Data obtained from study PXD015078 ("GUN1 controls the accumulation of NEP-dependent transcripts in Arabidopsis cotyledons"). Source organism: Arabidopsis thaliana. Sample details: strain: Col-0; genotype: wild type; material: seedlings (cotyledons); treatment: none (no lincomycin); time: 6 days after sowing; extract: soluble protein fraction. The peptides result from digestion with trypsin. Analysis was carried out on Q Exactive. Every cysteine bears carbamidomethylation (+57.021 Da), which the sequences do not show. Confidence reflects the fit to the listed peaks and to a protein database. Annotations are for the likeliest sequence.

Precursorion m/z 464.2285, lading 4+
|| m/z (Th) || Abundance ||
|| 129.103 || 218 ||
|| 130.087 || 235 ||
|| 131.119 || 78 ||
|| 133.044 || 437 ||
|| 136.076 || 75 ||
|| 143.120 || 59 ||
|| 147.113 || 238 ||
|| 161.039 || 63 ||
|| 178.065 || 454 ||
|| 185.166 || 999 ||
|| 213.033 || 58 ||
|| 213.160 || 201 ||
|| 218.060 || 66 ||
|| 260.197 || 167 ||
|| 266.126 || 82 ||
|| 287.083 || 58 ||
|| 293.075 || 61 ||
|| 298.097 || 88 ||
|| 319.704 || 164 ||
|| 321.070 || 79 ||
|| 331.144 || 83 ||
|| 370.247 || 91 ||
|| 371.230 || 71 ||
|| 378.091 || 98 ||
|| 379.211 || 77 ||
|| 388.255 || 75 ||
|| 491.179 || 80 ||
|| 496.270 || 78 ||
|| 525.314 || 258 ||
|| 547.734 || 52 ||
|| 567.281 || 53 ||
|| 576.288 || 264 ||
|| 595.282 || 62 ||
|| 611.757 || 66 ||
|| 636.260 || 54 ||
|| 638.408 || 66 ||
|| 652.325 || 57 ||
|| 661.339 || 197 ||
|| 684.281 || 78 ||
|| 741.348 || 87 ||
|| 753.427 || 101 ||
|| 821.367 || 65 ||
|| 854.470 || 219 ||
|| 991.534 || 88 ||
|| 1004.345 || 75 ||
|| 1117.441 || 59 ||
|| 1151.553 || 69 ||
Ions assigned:
| m/z | ion |
|---|---|
| 129.103 | y1-H2O |
| 130.087 | y1-NH3 |
| 133.044 | C(cam) immonium |
| 147.113 | y1 |
| 185.166 | a2 |
| 213.160 | b2 |
| 218.060 | int(CG) |
| 260.197 | y2 |
| 266.126 | int(HQ) |
| 293.075 | int(CC-CO) |
| 298.097 | int(CH) |
| 319.704 | y5 2+ |
| 321.070 | int(CC) |
| 331.144 | int(CGI) |
| 370.247 | y3-H2O |
| 371.230 | y3-NH3 |
| 378.091 | int(CCG) |
| 379.211 | int(IHQ) |
| 388.255 | y3 |
| 496.270 | y8 2+ |
| 525.314 | y4 |
| 567.281 | y9-H2O 2+ |
| 576.288 | y9 2+ |
| 652.325 | y11-H2O 2+ |
| 661.339 | y11 2+ |
| 741.348 | y12 2+ |
| 753.427 | y6 |
| 821.367 | y13 2+ |
| 854.470 | y7 |
| 991.534 | y8 |
| 1151.553 | y9 |
Potential peptides:
1. VICCGICHTDIHQIK (confidence 99%)
Modified residues: only the fixed ones; Calculated monoisotopic mass: 1852.8746 Da; Precursor error: +5.5 ppm; Bond coverage: 12 of 14